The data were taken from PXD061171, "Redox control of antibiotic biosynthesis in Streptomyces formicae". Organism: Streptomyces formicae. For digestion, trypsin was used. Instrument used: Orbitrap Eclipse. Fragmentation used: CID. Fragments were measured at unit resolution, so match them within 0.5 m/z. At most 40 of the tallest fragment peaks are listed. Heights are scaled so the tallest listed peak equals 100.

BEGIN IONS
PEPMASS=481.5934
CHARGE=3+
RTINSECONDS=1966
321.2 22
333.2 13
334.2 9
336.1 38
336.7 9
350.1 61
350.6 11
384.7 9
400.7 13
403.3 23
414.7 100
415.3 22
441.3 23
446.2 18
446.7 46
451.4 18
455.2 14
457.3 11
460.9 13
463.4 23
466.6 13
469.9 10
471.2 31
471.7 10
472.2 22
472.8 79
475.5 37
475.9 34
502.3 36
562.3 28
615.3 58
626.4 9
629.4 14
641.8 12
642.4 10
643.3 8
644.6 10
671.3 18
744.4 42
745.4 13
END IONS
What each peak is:
* 403.3 = y3 +NNR
* 502.3 = y4 +V
* 615.3 = y5 +L
* 744.4 = y6 +E
* 441.3 = y7^2+ +H
* 562.3 = b2 +[+304.2071]-QE
* 414.7 = b4^2+ +HE
* 471.2 = b5^2+ +L
* 475.5 = p-H2O^3+
* 745.4 = y6 isotope
Top candidate: [+304.2071]-QEHELVNNR (confidence 99%)
Formula: C54[13C]7H100N18[15N]2O20
Theoretical neutral mass: 1441.7598 Da
Matched intensity: 40%
Bond coverage: 5 of 8
Source protein: cAMP-binding proteins-catabolite gene activator and regulatory subunit of cAMP-dependent protein kinase (KY5_0683, A0A291Q1T7)
Position in protein: 296-304
Stretches of unproven order: Q1-E2, N7-R9